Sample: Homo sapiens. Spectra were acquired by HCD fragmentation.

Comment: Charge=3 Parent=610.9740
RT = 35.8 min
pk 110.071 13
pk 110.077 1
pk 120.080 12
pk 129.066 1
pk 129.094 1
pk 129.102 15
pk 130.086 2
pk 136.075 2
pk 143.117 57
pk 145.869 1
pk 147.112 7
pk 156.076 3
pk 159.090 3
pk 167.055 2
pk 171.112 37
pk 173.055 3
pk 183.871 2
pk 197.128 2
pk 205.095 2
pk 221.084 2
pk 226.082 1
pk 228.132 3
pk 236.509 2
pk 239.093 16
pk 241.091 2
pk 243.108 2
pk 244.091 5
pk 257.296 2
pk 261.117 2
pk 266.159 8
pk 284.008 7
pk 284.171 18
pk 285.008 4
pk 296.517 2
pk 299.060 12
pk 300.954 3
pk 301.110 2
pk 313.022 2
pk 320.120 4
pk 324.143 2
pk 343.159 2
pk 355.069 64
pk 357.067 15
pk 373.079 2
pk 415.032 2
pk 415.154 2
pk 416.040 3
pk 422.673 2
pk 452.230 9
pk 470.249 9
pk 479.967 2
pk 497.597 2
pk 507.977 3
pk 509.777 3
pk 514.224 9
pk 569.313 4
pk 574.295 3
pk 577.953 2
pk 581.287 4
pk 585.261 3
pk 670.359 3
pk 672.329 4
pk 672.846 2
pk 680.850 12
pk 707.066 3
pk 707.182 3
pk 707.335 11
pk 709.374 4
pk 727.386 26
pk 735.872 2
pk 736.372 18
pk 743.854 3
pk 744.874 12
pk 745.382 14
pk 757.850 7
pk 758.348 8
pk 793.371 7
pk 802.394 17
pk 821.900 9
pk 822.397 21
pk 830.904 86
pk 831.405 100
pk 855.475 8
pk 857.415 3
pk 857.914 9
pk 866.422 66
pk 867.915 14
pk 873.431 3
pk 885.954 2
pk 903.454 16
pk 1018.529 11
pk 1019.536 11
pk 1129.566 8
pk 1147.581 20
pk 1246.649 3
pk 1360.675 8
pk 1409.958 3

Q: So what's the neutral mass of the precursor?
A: First m/z − 1.00728, then × 3: 1829.900 Da.

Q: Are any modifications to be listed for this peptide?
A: No modification to report.

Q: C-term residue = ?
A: Lysine (K).

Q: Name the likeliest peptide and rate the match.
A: VAGDQNVEYKGTVWHK
Match probability: 0.99
Next best: none close

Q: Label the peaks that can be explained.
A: y14++ isotope 831.405; y14++ 830.904; y15++ 866.422; a2 143.117; b2 171.112; y6 727.386; y14-NH3++ 822.397; y9 1147.581; y2 284.171; y12-NH3++ 736.372; y13++ 802.394; y1-H2O 129.102; y12++ isotope 745.382; Imm-H 110.071; y12++ 744.874; y11++ 680.850; y8 isotope 1019.536; y8 1018.529; y3 470.249; y14-H2O++ 821.900; y15-NH3++ 857.914; y2-H2O 266.159; y11 1360.675; y7 855.475; y9-H2O 1129.566; y1 147.112; int(DQ) 244.091; y6-H2O 709.374; b13-H2O++ 672.329; y4 569.313; y8++ 509.777; y9++ 574.295; y5 670.359; b3 228.132; y10 1246.649; y15-H2O++ 857.415; int(GD) 173.055; b6 585.261; Imm-W 159.090; b4 343.159; y15+++ 577.953; int(GDQN) 415.154; y12-H2O++ 735.872; int(WH) 324.143; int(QN) 243.108; Imm-Y 136.075; y1-NH3 130.086; int(AG) 129.066